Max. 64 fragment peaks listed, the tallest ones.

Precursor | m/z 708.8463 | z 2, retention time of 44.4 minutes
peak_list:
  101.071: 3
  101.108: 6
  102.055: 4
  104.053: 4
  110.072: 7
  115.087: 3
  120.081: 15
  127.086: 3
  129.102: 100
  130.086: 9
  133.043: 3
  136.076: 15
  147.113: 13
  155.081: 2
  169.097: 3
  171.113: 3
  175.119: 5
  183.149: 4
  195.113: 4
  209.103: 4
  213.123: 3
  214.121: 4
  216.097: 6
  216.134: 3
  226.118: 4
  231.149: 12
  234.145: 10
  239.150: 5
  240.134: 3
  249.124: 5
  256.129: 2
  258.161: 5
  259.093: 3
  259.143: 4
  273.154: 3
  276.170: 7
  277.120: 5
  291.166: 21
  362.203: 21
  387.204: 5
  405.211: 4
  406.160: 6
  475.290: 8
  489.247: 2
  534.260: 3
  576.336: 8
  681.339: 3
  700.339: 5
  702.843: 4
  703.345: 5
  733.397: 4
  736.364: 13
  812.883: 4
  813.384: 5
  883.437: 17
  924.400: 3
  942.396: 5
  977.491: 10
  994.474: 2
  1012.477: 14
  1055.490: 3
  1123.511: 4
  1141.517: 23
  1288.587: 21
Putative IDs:
1. KFEEFC(cam)TLAGSK: 99%
Modifications: carbamidomethylation on C6; Formula: C63H97N15O20S; Explained intensity: 74%; Cleavages seen: 11 of 11; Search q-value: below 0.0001; Precursor neutral mass: 1415.678 Da
Marked peaks:
| m/z | ion |
|---|---|
| 147.113 | y1 +K |
| 234.145 | y2 +S |
| 291.166 | y3 +G |
| 362.203 | y4 +A |
| 475.290 | y5 +L |
| 576.336 | y6 +T |
| 736.364 | y7 +C(cam) |
| 883.437 | y8 +F |
| 1012.477 | y9 +E |
| 1141.517 | y10 +E |
| 1288.587 | y11 +F |
| 276.170 | b2 +KF |
| 405.211 | b3 +E |
| 534.260 | b4 +E |
| 942.396 | b7 +FC(cam)T |
| 1055.490 | b8 +L |
| 129.102 | y1-H2O |
| 130.086 | y1-NH3 |
| 216.134 | y2-H2O |
| 273.154 | y3-H2O |
| 994.474 | y9-H2O |
| 1123.511 | y10-H2O |
| 258.161 | b2-H2O |
| 259.143 | b2-NH3 |
| 387.204 | b3-H2O |
| 924.400 | b7-H2O |
| 101.108 | a1 |
| 216.097 | internal AGS |
| 249.124 | internal FE-CO |
| 259.093 | internal EE |
| 277.120 | internal FE |
| 406.160 | internal FEE |
| 102.055 | imm. E |
| 120.081 | imm. F |
| 133.043 | imm. C(cam) |

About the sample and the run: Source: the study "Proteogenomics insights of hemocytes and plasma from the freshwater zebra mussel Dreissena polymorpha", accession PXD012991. Sample organism: Dreissena polymorpha. Digestion of the proteins employed trypsin. Acquisition instrument: Q Exactive.